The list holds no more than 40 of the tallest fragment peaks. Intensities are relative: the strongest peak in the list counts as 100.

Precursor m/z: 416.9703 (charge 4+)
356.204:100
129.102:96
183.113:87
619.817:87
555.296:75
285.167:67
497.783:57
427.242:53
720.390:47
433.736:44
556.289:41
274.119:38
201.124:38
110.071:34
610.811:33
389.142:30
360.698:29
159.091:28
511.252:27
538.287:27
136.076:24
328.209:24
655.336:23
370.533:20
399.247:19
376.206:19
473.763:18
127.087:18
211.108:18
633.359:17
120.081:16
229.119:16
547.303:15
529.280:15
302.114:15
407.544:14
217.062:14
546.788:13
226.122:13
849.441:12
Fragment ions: 433.74 = y6^2 | 497.78 = y7^2 +K | 555.30 = y8^2 +D | 370.53 = y8^3 | 619.82 = y9^2 +E | 655.34 = y10^2 +A | 285.17 = b2 +RQ | 356.20 = b3 +A | 427.24 = b4 +A | 556.29 = b5 +E | 849.44 = y6-17 | 546.79 = y8-17^2 | 610.81 = y9-18^2 | 328.21 = a3 | 399.25 = a4 | 274.12 = SW internal | 136.08 = immonium Y | 159.09 = immonium W
Top candidate: RQAAEDKSWRVRY
Certainty: 0.99
Monoisotopic mass: 1663.8543 Da | Cleavages seen: 6 of 12 | Measured neutral mass: 1663.852 Da | Stretches of unproven order: R1-Q2, S8-Y13

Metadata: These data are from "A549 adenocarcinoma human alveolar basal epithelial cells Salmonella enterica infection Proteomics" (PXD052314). The study's record names Escherichia coli and Homo sapiens. These are peptides measured without any protease digest. Note that the data were acquired on Orbitrap Exploris 480 with HCD fragmentation.